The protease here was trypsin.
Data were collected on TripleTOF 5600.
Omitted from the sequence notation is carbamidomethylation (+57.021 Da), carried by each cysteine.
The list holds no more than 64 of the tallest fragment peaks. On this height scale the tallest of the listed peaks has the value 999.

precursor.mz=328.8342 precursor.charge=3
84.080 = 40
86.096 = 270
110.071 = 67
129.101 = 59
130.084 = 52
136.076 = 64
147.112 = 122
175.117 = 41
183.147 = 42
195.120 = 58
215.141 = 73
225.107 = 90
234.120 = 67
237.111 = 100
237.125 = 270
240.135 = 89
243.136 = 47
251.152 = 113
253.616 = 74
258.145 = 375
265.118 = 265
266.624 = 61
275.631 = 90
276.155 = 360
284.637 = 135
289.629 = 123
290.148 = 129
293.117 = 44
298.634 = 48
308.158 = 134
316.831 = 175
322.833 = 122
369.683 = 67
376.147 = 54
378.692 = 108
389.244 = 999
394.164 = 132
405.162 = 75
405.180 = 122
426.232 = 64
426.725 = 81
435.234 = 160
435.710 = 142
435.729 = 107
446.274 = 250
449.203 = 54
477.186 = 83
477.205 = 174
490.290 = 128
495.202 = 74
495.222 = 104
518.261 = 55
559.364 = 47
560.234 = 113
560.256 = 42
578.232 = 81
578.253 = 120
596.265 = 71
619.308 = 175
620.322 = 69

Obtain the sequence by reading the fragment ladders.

The uncharged mass of the precursor at m/z 328.8342 (3+) is 983.481 Da.

y series, read from the C-terminus, beginning at water plus a proton (19.018):
y1 147.112: +128.094 = K
y2 276.155: +129.043 = E
y3 389.244: +113.089 = L/I
y4 490.290: +101.046 = T
Step from the final y ion to the whole peptide (MH+): 494.20 = a gap of unknown composition

b ladder, starting at 1.007 for a proton, read from the N-terminus:
b2 265.118: +264.111 = possibly T + Y
b3 394.164: +129.046 = E
b4 495.202: +101.038 = T
b5 596.265: +101.063 = T
Spacing between the final b ion and MH+ minus water: 370.21 = a gap of unknown composition

Result: <gap 264.111>ETTLEK, incomplete where a mass is shown. I and L are not distinguished.

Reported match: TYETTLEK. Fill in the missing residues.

264.111 Da is TY, whose residues add up to 264.111.
Calculated mass 983.481 Da; observed 983.481 Da.

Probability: 0.99
Ions assigned:
- imm K-17, 84.080
- imm L/I, 86.096
- y1-18, 129.101
- y1-17, 130.084
- imm Y, 136.076
- y1, 147.112
- y3^2+, 195.120
- a2, 237.125
- y2-18, 258.145
- b2, 265.118
- y2, 276.155
- prec-18^3+, 322.833
- b3-18, 376.147
- y3, 389.244
- b3, 394.164
- b4-18, 477.205
- y4, 490.290
- b4, 495.202
- b5-18, 578.253
- b5, 596.265